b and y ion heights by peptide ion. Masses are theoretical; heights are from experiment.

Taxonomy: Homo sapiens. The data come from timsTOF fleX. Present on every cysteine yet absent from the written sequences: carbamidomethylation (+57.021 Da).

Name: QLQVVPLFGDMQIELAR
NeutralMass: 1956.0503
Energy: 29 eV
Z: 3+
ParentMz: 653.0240
mz: [488.283,568.345,590.295,601.367,695.363,729.425,744.898,778.482,860.466,925.551,975.493,1032.514,1097.599]
intensity: [54,36,71,100,56,95,76,63,31,35,64,81,27]
ion: ["y4","b5","y10^2","y5","y12^2","y6","y13^2","b7","y7","b8","y8","y9","b10"]

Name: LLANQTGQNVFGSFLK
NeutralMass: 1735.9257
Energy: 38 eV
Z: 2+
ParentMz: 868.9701
mz: [540.314,551.319,641.362,698.383,698.387,797.456,826.442,911.499,1039.553,1096.579]
intensity: [86,60,51,100,61,60,35,56,35,56]
ion: ["b5","y5","b6","b7","y6","y7","b8","y8","b10","y10"]

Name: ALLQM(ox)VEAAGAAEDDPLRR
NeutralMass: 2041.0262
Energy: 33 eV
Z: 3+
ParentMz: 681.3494
mz: [271.182,298.213,426.271,541.357,550.278,573.307,585.797,621.315,656.384,672.375,685.837,735.371,771.411,801.417,808.888,872.455,872.918,929.460,1071.550,1370.666]
intensity: [95,51,33,87,39,43,55,49,20,28,37,81,43,21,100,40,70,52,24,22]
ion: ["y4^2","b3","b4","y4","y10^2","b5","y11^2","y12^2","y5","b6","y13^2","y14^2","y6","b7","y15^2","b8","y16^2","y17^2","b11","y13"]

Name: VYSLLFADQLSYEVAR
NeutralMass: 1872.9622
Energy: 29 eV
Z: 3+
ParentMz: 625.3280
mz: [345.224,463.255,474.267,576.339,637.330,723.408,724.362,806.422,837.446,1037.530]
intensity: [20,37,29,19,18,32,100,35,33,77]
ion: ["y3","b4","y4","b5","y5","b6","y6","y14^2","y7","b9"]